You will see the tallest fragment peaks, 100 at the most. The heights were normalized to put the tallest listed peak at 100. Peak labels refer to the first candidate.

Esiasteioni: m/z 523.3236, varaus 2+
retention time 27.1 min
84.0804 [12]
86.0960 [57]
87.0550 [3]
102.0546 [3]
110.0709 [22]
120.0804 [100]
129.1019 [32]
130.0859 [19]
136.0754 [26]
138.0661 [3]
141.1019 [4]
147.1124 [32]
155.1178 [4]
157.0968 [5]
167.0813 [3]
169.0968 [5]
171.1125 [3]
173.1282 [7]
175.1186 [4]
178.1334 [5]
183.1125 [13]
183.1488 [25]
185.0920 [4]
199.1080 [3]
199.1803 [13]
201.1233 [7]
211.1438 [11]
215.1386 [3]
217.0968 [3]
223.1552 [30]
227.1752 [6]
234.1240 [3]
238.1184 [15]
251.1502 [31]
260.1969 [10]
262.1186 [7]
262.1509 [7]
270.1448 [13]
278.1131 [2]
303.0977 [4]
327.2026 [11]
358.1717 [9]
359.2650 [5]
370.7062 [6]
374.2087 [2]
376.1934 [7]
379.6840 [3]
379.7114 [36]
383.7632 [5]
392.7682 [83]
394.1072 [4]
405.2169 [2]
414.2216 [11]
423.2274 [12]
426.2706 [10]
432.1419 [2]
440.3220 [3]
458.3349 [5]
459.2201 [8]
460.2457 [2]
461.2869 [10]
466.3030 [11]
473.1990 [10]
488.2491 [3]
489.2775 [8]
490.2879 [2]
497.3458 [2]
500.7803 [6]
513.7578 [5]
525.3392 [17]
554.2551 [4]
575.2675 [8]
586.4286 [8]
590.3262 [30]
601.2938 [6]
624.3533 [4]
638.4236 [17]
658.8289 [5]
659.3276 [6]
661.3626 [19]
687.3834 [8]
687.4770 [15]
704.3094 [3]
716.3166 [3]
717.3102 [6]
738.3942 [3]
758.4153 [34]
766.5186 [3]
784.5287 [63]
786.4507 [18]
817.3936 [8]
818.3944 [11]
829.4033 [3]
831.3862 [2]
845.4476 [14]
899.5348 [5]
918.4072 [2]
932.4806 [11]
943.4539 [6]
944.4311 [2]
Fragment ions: 120.08 imm(F); 392.77 y7^2; 784.53 y7; 86.10 imm(L/I); 129.10 y1-H2O; 147.11 y1; 130.09 y1-NH3; 786.45 b8; 525.34 internal PTKVV; 638.42 internal PTKVVI; 687.48 y6; 84.08 imm(K-NH3); 327.20 internal PTK; 466.30 y8^2; 260.20 y2; 426.27 internal PTKV; 586.43 y5; 687.38 b7; 262.12 b3; 383.76 y7-H2O^2; 359.27 y3; 899.53 b9; 458.33 y4; 766.52 y7-H2O; 440.32 y4-H2O; 234.12 a3; 87.06 a2
Shortlist:
1. GGFPTKVVIK: high
PTMs: none
Chemical formula: C50H84N12O12
Precursor mass error: -0.5 ppm
Backbone bonds with an ion: 8 of 9
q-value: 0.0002
Precursor neutral mass: 1044.633 Da
Probable co-eluting peptide: LSSPATLNSR, 2+, precursor 523.29. Ions: 175.12 y1; 201.12 b2; 262.15 y2; 376.19 y3; 489.28 y4; 590.33 y5; 661.36 y6; 758.42 y7; 845.45 y8; 932.48 y9

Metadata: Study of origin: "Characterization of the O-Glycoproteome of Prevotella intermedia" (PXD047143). The sample is from Prevotella intermedia ATCC 25611 = DSM 20706. Recorded for this sample: strain: ATCC 25611. Protein cleavage by trypsin. Note that the instrument was Orbitrap Fusion Lumos.